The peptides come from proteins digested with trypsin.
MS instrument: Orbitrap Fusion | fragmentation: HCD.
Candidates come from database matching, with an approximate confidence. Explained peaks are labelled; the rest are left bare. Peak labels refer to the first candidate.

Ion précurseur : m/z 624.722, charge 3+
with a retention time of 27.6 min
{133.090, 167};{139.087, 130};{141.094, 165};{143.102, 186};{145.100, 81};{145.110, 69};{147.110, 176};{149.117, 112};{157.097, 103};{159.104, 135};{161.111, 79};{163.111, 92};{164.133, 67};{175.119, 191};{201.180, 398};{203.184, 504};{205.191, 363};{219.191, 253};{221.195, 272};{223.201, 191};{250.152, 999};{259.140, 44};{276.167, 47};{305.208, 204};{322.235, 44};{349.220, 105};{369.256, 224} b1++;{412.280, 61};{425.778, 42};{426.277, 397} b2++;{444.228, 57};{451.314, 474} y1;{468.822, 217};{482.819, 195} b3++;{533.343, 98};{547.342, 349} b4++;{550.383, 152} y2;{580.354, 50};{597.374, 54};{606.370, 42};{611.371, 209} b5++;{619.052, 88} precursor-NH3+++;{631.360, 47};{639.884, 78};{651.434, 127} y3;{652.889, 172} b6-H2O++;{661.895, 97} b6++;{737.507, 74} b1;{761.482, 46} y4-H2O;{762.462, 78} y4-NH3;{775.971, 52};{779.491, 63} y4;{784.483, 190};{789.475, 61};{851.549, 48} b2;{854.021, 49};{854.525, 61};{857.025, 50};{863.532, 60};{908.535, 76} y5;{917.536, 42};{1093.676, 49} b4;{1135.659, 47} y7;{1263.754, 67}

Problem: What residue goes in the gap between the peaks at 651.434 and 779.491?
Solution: Difference 128.057, in line with glutamine (Q) (residue mass 128.059).

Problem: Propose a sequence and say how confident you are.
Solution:
- [iTRAQ8plex]-K[iTRAQ8plex]NLEQTVK[iTRAQ8plex] | 0.99

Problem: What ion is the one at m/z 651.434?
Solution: The ion observed at m/z 651.434 is y3. It represents the last 3 residues (TVK), charge 1+.

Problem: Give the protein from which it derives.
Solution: Myosin-1 (MYH1, Q9TV61), residues 1788 to 1795 (not unique: other genes encoding it, 18).